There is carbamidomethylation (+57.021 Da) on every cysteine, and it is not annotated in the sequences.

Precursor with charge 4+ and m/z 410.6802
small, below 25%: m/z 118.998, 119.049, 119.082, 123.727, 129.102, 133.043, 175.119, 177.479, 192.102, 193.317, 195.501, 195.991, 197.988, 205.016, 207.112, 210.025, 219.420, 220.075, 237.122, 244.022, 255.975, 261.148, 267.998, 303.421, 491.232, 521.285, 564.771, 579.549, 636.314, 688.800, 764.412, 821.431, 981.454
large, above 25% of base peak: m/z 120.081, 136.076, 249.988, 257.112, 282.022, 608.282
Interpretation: YTCSFCGKDSMKR (near certain)
Modified residues: only the fixed ones; Molecular formula: C67H106N20O22S3; Calculated monoisotopic mass: 1638.6953 Da; Error: -2.2 ppm; Matched intensity: 46%; Backbone bonds with an ion: 8 of 12; From protein: 60S ribosomal protein L37a (Dvir\GJ17297, B4LUF1); Position in protein: 37-49; Species: Drosophila virilis; Measured neutral mass: 1638.692 Da
Peak annotations: {"136.076": "imm(Y)", "608.282": "y10++", "120.081": "imm(F)", "491.232": "y8++", "636.314": "y5", "133.043": "imm(C(cam))", "821.431": "y7", "175.119": "y1", "237.122": "a2", "564.771": "y9++", "981.454": "y8", "521.285": "y4", "764.412": "y6", "261.148": "y4++"}

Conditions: The biological source of the sample is Drosophila virilis. Conditions of this sample: treatment: FLAG pull-down of MSL2vir-FLAG; extract: anti-FLAG affinity purification, on-bead tryptic digest. The digest was prepared with trypsin. Fragmentation: HCD; instrument: Q Exactive HF.